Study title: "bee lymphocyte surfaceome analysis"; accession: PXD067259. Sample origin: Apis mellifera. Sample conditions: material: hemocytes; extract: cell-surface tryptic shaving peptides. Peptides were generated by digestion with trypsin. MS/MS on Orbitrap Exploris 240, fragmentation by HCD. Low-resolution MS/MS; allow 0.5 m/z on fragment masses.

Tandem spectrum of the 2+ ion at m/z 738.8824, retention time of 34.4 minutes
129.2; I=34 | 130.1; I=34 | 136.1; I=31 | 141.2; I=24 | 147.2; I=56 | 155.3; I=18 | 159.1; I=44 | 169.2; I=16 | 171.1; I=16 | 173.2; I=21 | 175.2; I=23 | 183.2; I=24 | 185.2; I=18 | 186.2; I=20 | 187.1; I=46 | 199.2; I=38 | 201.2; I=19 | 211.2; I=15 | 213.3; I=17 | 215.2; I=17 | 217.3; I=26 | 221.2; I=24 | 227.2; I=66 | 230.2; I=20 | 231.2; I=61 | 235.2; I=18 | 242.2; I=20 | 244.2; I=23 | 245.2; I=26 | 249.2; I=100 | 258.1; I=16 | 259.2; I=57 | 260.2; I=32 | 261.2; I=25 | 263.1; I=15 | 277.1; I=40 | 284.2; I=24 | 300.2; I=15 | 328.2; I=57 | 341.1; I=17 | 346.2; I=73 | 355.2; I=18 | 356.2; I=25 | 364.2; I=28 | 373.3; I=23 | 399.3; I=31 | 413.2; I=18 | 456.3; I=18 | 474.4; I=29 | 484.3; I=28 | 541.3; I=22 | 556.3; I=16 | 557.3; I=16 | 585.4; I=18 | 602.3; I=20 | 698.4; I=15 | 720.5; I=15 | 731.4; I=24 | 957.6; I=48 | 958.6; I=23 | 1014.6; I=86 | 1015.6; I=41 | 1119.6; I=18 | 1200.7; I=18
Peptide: EFSVGPEEQTLLK [0.99]
Precursor mass error: -0.4 ppm; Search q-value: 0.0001; Species: Apis mellifera
Ion assignments: 129.2 -> y1-H2O, 147.2 -> y1, 242.2 -> y2-H2O, 249.2 -> a2, 259.2 -> b2-H2O, 277.1 -> b2, 346.2 -> b3-H2O, 364.2 -> b3, 373.3 -> y3, 474.4 -> y4, 585.4 -> y5-NH3, 602.3 -> y5, 731.4 -> y6, 957.6 -> y8, 958.6 -> y8 13C, 1014.6 -> y9, 1015.6 -> y9 13C, 1200.7 -> y11